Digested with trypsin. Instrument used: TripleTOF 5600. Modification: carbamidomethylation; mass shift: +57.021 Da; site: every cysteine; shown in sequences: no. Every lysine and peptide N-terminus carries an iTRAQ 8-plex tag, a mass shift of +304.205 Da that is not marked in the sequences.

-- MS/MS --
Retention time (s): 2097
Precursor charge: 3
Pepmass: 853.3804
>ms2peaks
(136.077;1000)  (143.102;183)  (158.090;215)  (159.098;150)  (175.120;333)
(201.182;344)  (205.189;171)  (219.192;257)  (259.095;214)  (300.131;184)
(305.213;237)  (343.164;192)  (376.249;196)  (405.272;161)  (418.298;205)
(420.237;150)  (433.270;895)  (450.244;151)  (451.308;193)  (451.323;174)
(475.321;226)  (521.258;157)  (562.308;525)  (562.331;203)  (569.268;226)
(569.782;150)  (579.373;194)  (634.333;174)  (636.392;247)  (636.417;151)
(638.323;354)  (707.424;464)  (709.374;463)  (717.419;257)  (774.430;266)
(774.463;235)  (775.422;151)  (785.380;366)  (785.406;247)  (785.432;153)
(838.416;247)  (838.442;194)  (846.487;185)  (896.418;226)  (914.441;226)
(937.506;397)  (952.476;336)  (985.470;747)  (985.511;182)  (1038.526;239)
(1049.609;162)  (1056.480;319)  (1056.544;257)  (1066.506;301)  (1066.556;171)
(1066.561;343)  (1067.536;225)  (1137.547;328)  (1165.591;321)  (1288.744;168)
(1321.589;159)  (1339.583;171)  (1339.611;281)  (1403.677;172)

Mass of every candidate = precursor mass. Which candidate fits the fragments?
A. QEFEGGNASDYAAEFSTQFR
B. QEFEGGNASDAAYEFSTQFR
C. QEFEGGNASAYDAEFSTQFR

A. Match counts for b and y ions: 15 for A, 13 for B and 13 for C.

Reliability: firm, 99%
Peak labels: 175.12 is y1, 450.24 is y3, 638.32 is y5, 785.41 is y6, 914.44 is y7, 985.47 is y8, 1056.48 is y9, 433.27 is b1, 562.31 is b2, 709.37 is b3, 838.42 is b4, 952.48 is b6, 1066.51 is b7, 1137.55 is b8, 1339.61 is b10, 158.09 is y1-NH3, 896.42 is y7-H2O, 1038.53 is y9-H2O, 1403.68 is y12-H2O, 1321.59 is b10-H2O, 405.27 is a1, 300.13 is int(GGNA), 136.08 is Imm-Y, 305.21 is cleaved tag
Probably co-isolated: AVGNAGYEVGADVSGVVAGGAK (3+), giving 451.32 is y1, 475.32 is b2, 579.37 is y3, 636.39 is y4, 707.42 is y5, 717.42 is b5, 774.43 is b6, 937.51 is b7, 1049.61 is y9, 1066.56 is b8